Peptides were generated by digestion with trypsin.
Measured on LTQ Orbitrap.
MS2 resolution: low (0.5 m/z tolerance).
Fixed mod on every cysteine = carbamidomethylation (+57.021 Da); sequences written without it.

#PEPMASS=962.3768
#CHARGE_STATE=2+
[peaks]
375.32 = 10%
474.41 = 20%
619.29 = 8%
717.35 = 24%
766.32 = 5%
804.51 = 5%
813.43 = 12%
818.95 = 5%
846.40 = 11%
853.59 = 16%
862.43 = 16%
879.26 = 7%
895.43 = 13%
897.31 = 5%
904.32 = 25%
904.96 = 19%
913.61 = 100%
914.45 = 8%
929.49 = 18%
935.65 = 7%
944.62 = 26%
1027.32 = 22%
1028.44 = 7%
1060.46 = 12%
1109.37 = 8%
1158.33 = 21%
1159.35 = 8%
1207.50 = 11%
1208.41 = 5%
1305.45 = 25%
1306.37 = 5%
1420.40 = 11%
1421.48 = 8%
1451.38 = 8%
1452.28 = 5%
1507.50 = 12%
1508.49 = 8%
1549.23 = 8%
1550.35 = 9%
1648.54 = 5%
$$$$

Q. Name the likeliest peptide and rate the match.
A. VTSESDFMT(ph)EY(ph)VVTR
Match confidence: confident, 98%
Other candidates: none close

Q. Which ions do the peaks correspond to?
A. y3 375.32, y4 474.41, b6 619.29, y5 717.35, b7 766.32, y13-H3PO4++ 813.43, y12++ 818.95, y6 846.40, y13-H2O++ 853.59, y13++ 862.43, b8-H2O 879.26, b8 897.31, precursor-H3PO4++ 913.61, y7-H3PO4 929.49, y7 1027.32, y7 iso1 1028.44, y8-H3PO4 or b9-H2O 1060.46, b10-H3PO4 1109.37, y8 1158.33, y8 iso1 1159.35, b10 or y9-H3PO4 1207.50, y9 1305.45, y9 iso1 1306.37, y10 1420.40, y10 iso1 1421.48, b12-H3PO4 1451.38, b12-H3PO4 iso1 1452.28, y11 1507.50, y11 iso1 1508.49, b13 1648.54

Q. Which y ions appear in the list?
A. y3, y4, y5, y6, y7, y8, y9, y10, y11, y12 and y13.

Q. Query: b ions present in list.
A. b6, b7, b8 and b13.